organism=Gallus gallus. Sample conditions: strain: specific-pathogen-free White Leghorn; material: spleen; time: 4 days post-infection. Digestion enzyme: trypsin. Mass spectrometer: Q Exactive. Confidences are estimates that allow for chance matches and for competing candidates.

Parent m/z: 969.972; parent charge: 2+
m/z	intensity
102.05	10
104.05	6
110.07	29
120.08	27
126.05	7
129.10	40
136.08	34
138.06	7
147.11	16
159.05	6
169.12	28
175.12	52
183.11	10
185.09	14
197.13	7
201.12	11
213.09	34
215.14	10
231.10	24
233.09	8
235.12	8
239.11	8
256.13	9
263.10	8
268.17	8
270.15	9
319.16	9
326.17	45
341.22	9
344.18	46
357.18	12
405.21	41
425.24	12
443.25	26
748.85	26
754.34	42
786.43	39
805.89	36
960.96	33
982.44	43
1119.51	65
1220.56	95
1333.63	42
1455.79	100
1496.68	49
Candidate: ETLVYLTHLDYADTER [0.99]
Mods: none | Molecular formula: C86H131N21O30 | Monoisotopic mass: 1937.9371 Da | Share of listed intensity explained: 64% | Cleavages seen: 10 of 15 | Protein match: Exportin-1 (XPO1, A0A1D5P8H7) | Measured neutral mass: 1937.929 Da
Matched peaks:
102.05: a1
110.07: immonium H
136.08: immonium Y
175.12: y1
197.13: internal-TL-H2O
213.09: b2-H2O
215.14: internal-TL
231.10: b2
239.11: internal-TH
326.17: b3-H2O
344.18: b3
405.21: y3
425.24: b4-H2O
443.25: b4
748.85: y12^2
754.34: y6
960.96: prec-H2O^2
982.44: y8
1119.51: y9
1220.56: y10
1333.63: y11
1496.68: y12